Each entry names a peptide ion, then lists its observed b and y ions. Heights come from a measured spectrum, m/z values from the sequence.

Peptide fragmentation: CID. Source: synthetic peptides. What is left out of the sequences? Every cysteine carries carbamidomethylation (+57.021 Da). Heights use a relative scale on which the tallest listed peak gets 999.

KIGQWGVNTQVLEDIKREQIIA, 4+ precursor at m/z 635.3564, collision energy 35
BEGIN PEAKS
203.139,11 y2
242.186,32 b2
299.208,32 b3
307.176,21 b5++
335.687,53 b6++
362.549,32 y9+++
365.216,11 y6++
385.221,126 b7++
427.266,95 b4
429.264,21 y7++
442.243,74 b8++
443.258,21 y11+++
476.280,32 y12+++
485.806,463 y8++
492.767,137 b9++
518.966,53 y13+++
543.319,84 y9++
552.649,168 y14+++
556.796,147 b10++
573.324,42 y5
590.663,305 y15+++
606.330,389 b11++
607.841,189 y10++
613.346,620 b5
623.686,74 y16+++
642.693,53 y17+++
656.034,21 b17+++
662.872,32 b12++
664.383,736 y11++
670.367,263 b6
699.048,116 b18+++
704.720,126 y18+++
713.917,999 y12++
727.394,21 b13++
729.425,21 y6
741.734,42 b19+++
747.406,21 y19+++
766.413,53 y20+++
769.436,421 b7
777.946,620 y13++
779.429,305 b20+++
784.907,74 b14++
804.108,137 y21+++
817.124,210 b21+++
828.470,410 y14++
841.449,63 b15++
857.520,32 y7
883.478,147 b8
885.491,999 y15++
935.026,63 y16++
963.536,74 y17++
984.526,32 b9
1048.068,21 b18++
1056.576,21 y18++
END PEAKS

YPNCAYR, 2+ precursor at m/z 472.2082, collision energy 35
BEGIN PEAKS
175.119,30 y1
261.123,70 b2
338.182,50 y2
342.150,60 y5++
375.166,20 b3
390.677,999 y6++
409.219,100 y3
535.197,20 b4
569.250,100 y4
606.234,10 b5
683.293,360 y5
769.297,30 b6
780.346,150 y6
END PEAKS

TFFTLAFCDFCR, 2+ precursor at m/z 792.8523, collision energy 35
BEGIN PEAKS
249.123,50 b2
335.150,100 y2
396.192,50 b3
452.676,20 y6++
482.218,130 y3
497.239,80 b4
595.260,10 y9++
597.245,270 y4
610.324,210 b5
668.794,370 y10++
681.361,340 b6
742.328,30 y11++
757.276,689 y5
828.429,130 b7
904.344,939 y6
975.381,999 y7
988.460,90 b8
1088.465,200 y8
1103.487,70 b9
1189.513,180 y9
1250.555,90 b10
1336.581,70 y10
1410.586,70 b11
END PEAKS